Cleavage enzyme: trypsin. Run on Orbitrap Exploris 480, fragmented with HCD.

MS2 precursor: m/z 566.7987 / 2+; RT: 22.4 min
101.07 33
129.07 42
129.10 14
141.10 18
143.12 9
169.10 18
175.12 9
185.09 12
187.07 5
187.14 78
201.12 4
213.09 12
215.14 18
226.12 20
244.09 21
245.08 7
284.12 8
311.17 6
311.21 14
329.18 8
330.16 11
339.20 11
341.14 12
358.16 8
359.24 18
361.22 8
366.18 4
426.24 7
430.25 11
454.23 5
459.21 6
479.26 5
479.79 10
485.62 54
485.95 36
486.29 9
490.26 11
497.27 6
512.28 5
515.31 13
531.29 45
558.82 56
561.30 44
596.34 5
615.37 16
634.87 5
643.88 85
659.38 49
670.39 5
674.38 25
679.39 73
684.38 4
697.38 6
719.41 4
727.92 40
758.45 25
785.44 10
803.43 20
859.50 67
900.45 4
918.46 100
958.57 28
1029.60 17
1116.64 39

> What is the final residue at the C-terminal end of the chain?
The residue is arginine (R).

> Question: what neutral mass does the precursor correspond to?
1131.583 Da [(m/z − 1.00728) × 2].

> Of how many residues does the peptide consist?
10 residues in total.

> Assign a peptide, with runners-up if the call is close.
TLDEIAEVSR, 99%

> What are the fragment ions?
y8 at 918.46 | a2 at 187.14 | y5 at 561.30 | y6 at 674.38 | y7 at 803.43 | b2 at 215.14 | y4 at 490.26 | y1 at 175.12 | y3 at 361.22 | y6-NH3^2+ at 329.18 | internal LDE at 358.16 | b4 at 459.21 | y8-H2O at 900.45
Probably co-isolated: GADPAGISAVTVKGDIAR [z=3] - b2 at 129.07 | b3 at 244.09 | b4 at 341.14 | y3 at 359.24 | y5 at 531.29 | y6 at 659.38 | y7 at 758.45 | y8 at 859.50 | y9 at 958.57 | y10 at 1029.60 | y11 at 1116.64